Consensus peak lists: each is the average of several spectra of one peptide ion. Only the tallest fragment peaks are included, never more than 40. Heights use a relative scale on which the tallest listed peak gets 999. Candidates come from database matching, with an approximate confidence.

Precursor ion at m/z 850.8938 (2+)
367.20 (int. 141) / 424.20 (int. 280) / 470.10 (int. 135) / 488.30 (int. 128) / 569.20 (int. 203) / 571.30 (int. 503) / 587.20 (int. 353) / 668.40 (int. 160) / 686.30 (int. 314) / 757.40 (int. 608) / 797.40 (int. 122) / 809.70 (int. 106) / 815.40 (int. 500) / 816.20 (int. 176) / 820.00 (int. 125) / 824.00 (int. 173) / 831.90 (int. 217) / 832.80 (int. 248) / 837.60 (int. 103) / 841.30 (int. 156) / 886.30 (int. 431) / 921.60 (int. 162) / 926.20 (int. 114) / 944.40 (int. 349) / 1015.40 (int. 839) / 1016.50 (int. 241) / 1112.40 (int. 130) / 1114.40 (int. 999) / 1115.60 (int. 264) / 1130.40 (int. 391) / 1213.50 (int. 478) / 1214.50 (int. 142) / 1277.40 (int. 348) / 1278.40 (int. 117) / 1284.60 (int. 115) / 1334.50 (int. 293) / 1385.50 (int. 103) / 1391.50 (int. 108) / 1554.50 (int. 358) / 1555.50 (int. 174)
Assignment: DAETAVVEEWFGGYK [99%]
Modifications: none; Cleavages seen: 12 of 14; Protein's organism: Schizosaccharomyces pombe; Stretches of unproven order: D1-E3
Annotated peaks:
367.20 → y3
424.20 → y4
470.10 → b5-H2O
488.30 → b5
569.20 → b6-H2O
571.30 → y5
587.20 → b6
686.30 → b7
757.40 → y6
797.40 → b8-H2O
815.40 → b8
886.30 → y7
944.40 → b9
1015.40 → y8
1016.50 → y8 iso1
1112.40 → b10-H2O
1114.40 → y9
1115.60 → y9 iso1
1130.40 → b10
1213.50 → y10
1214.50 → y10 iso1
1277.40 → b11
1278.40 → b11 iso1
1284.60 → y11
1334.50 → b12
1385.50 → y12
1391.50 → b13
1554.50 → b14
1555.50 → b14 iso1

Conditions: The sample comes from Schizosaccharomyces pombe. Method used for fragmentation: CID. Low-resolution MS/MS; allow 0.5 m/z on fragment masses.